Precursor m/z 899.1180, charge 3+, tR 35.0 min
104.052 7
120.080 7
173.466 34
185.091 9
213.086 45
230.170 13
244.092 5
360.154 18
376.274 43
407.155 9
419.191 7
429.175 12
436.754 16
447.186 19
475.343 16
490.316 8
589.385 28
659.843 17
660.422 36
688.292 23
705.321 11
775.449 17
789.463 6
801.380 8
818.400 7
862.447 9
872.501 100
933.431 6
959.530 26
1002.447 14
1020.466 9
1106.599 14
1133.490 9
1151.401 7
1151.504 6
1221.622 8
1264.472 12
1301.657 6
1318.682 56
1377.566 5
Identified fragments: {"imm M": 104.052, "imm F": 120.080, "internal-SP": 185.091, "internal-PD": 213.086, "tag ion": 230.170, "b2": 244.092, "internal-PDF": 360.154, "y1": 376.274, "b3": 407.155, "y6 2+": 436.754, "internal-LDSM": 447.186, "y2": 475.343, "y3": 589.385, "y10 2+": 659.843, "y4": 660.422, "b6-NH3": 688.292, "b6": 705.321, "y5": 775.449, "b7-NH3": 801.380, "b7": 818.400, "y6": 872.501, "b8": 933.431, "y7": 959.530, "b9-H2O": 1002.447, "b9": 1020.466, "y8": 1106.599, "b10-H2O": 1133.490, "b10": 1151.504, "y9": 1221.622, "y10-NH3": 1301.657, "y10": 1318.682}
Best hit: QDYLNALDSMIIPDFSPDANVK[TMT6plex]
Est. probability: 99%
Elemental formula: C117[13C]4H188N27[15N]O39S
Monoisotopic mass: 2694.3414 Da
Cleavages seen: 17 of 21
From protein: peptidylprolyl isomerase (CTHT_0030680, G0S447)
Position in protein: 907-928
Protein's organism: Chaetomium thermophilum
Neutral mass: 2694.332 Da
Residues the ladder does not order: Q1-D2, L4-A6

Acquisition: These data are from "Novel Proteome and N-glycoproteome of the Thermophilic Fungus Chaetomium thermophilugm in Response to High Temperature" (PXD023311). Biological source: Thermochaetoides thermophila. Sample conditions: strain: CGMCC 3.17990; material: mycelium; medium: CCM medium; time: 3 days growth; temperature: 30, 50 and 55 °C mixed in one TMT set; fraction: 14. Protease used: trypsin. Tandem mass spectra were obtained on Q Exactive Plus by means of HCD fragmentation.